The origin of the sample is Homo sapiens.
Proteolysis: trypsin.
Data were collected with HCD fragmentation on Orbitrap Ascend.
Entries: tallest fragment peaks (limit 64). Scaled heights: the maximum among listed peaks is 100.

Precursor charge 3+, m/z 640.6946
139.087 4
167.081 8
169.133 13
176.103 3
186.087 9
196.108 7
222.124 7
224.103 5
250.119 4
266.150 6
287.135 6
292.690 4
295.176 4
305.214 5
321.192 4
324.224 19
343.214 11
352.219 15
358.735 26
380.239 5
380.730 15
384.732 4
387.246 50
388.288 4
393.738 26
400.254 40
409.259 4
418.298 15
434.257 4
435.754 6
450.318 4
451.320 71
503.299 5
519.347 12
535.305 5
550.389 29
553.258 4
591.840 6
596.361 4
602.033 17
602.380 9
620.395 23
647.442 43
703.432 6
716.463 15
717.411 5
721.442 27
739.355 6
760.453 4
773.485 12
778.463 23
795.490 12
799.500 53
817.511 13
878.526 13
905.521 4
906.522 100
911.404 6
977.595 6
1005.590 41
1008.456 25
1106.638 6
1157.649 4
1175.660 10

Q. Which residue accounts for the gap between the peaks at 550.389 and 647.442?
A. Observed difference: 97.053. Matching residue: proline (P). Residue mass: 97.053.

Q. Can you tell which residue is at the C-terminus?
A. Lysine, symbol K.

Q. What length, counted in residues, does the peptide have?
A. The peptide has 12 residues.

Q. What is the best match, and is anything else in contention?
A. [TMTpro]-LTTTGQVTS[Phospho]PVK[TMTpro]
Confidence: 0.99

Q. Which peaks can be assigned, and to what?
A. 186.087 [internal GQ] | 287.135 [internal TGQ] | 305.214 [whole tag] | 324.224 [y3^2+] | 358.735 [y4-98^2+] | 409.259 [y5-98^2+] | 418.298 [b1] | 451.320 [y1] | 519.347 [b2] | 550.389 [y2] | 602.380 [b3-18] | 620.395 [b3] | 647.442 [y3] | 703.432 [b4-18] | 716.463 [y4-98] | 721.442 [b4] | 760.453 [b5-18] | 778.463 [b5] | 817.511 [y5-98] | 878.526 [a6] | 906.522 [b6] | 977.595 [a7] | 1005.590 [b7] | 1106.638 [b8] | 1175.660 [b9-98]

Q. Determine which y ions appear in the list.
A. y1, y2 and y3.